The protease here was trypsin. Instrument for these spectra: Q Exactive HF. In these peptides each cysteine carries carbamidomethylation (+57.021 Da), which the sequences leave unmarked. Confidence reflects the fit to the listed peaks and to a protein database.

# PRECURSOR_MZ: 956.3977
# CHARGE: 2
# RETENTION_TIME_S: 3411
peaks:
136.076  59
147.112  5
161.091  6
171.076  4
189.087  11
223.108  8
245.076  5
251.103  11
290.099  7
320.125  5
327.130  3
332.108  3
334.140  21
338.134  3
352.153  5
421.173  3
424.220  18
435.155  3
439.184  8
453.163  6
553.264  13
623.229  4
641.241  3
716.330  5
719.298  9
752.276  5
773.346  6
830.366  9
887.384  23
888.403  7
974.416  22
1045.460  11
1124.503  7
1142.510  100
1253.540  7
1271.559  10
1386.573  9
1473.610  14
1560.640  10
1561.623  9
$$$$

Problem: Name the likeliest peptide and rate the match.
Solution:
1) TSYSSDEPASGGGYEGGYK, confident

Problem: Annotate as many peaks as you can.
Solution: 136.076: immonium Y, 147.112: y1, 161.091: a2, 171.076: b2-H2O, 189.087: b2, 223.108: SY-CO internal, 245.076: DE internal, 251.103: SY internal, 290.099: SSD internal, 320.125: SYS-H2O internal, 332.108: SDE internal, 334.140: b3-H2O, 338.134: SYS internal, 352.153: b3, 421.173: b4-H2O, 424.220: y4, 439.184: b4, 453.163: YSSD internal, 553.264: y5, 623.229: b6-H2O, 641.241: b6, 716.330: y6, 752.276: b7-H2O, 773.346: y7, 830.366: y8, 887.384: y9, 974.416: y10, 1045.460: y11, 1124.503: y12-H2O, 1142.510: y12, 1253.540: y13-H2O, 1271.559: y13, 1386.573: y14, 1473.610: y15, 1560.640: y16

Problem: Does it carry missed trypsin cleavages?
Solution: Missed cleavages: none.

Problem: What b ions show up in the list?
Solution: b2, b3, b4 and b6.

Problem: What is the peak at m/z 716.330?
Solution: The signal at m/z 716.330 is annotated y6: the last 6 residues (YEGGYK), charge 1+.

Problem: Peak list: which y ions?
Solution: y1, y4, y5, y6, y7, y8, y9, y10, y11, y12, y13, y14, y15 and y16.